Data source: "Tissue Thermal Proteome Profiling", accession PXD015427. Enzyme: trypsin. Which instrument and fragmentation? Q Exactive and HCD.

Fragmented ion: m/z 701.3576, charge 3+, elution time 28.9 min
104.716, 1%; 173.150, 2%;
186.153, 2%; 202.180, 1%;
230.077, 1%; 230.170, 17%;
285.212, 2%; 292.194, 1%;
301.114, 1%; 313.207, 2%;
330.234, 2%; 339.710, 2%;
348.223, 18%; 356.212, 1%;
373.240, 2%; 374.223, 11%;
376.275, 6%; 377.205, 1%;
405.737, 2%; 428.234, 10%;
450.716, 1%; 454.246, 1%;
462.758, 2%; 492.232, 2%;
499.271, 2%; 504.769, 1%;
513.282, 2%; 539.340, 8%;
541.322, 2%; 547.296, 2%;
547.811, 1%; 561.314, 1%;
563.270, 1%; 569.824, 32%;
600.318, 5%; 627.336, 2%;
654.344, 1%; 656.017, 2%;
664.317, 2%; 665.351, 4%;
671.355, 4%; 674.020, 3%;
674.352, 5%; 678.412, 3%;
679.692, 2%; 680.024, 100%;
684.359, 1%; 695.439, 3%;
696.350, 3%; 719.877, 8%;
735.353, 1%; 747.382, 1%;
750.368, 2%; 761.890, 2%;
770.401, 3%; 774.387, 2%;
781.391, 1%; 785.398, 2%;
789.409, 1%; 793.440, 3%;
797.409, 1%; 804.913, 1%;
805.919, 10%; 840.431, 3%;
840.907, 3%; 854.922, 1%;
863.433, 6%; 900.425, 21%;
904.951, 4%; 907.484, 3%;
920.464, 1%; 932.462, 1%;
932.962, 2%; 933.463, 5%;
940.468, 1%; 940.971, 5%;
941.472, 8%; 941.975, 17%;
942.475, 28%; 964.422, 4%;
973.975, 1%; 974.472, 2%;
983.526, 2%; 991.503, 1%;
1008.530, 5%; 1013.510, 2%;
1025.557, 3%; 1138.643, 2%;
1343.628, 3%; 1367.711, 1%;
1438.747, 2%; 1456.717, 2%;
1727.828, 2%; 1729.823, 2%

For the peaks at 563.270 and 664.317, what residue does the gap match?
The gap equals 101.047 and corresponds to threonine (T), which has a residue mass of 101.048.

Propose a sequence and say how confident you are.
[+229.1629]-M[+15.9949]DATANDITNDRYK[+229.1629]
Probability correct: 99%

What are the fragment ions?
230.170 whole tag | 301.114 internal AND | 339.710 y3-NH3++ | 348.223 y3++ | 376.275 y1+ | 377.205 b1+ | 405.737 y4++ | 428.234 b2-CH4SO+ | 454.246 y5-NH3++ | 462.758 y5++ | 492.232 b2+ | 499.271 b3-CH4SO+ | 504.769 y6-NH3++ | 513.282 y6++ | 539.340 y2+ | 561.314 y7-NH3++ | 563.270 b3+ | 569.824 y7++ | 600.318 b4-CH4SO+ | 627.336 y8++ | 664.317 b4+ | 671.355 b5-CH4SO+ | 678.412 y3-NH3+ | 680.024 precursor-CH4SO+++ | 684.359 y9++ | 695.439 y3+ | 719.877 y10++ | 735.353 b5+ | 761.890 y11-NH3++ | 770.401 y11++ | 785.398 b6-CH4SO+ | 793.440 y4-NH3+ | 797.409 y12-NH3++ | 805.919 y12++ | 854.922 y13-NH3++ | 863.433 y13++ | 900.425 b7-CH4SO+ | 907.484 y5-NH3+ | 964.422 b7+ | 1008.530 y6-NH3+ | 1013.510 b8-CH4SO+ | 1025.557 y6+ | 1138.643 y7+ | 1343.628 b11-CH4SO+ | 1367.711 y9+ | 1438.747 y10+

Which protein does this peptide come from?
Protein disulfide-isomerase A4 (Pdia4, P38659), residues 581 to 594.

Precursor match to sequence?
By calculation the m/z is 701.3578, which means an error of -0.3 ppm.

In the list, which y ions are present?
y1, y2, y3, y4, y5, y6, y7, y8, y9, y10, y11, y12 and y13.

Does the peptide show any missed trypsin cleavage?
1, on the C-terminal side of R12.